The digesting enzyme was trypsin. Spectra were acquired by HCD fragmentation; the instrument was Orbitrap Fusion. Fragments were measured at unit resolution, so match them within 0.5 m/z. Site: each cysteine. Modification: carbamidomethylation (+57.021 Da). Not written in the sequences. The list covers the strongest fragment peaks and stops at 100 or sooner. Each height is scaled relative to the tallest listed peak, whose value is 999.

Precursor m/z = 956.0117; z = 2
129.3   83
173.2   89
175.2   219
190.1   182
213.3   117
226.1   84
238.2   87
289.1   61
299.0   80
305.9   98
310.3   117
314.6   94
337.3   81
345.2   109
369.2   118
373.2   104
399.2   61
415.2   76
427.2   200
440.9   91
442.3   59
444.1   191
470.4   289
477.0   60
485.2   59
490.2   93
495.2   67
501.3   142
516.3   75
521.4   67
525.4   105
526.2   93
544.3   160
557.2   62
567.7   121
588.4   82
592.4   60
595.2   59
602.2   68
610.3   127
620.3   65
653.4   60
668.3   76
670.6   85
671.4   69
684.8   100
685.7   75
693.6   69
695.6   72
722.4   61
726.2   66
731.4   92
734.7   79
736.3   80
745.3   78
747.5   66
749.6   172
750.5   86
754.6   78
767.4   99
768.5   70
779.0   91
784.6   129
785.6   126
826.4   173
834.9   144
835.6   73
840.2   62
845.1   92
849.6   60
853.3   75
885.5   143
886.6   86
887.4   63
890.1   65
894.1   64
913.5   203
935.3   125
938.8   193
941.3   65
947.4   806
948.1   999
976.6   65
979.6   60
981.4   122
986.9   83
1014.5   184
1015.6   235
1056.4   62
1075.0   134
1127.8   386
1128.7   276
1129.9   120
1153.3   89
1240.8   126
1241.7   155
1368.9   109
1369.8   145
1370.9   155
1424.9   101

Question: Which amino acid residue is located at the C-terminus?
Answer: Arginine [R].

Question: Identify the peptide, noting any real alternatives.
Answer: QDEAVKILESEAQPVVR (confidence 99%)

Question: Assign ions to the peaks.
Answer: 175.2 y1 | 470.4 y4 | 885.5 y8 | 1014.5 y9 | 1127.8 y10 | 1240.8 y11 | 1368.9 y12 | 734.7 y13 2+ | 444.1 b4 | 784.6 b7 | 226.1 b2-H2O | 427.2 b4-NH3 | 525.4 b5-H2O | 653.4 b6-H2O | 767.4 b7-NH3 | 345.2 a3 | 373.2 b3 or y3 | 947.4 parent-H2O 2+ | 886.6 y8 isotope | 1128.7 y10 isotope

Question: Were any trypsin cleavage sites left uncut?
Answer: n = 1; after K6.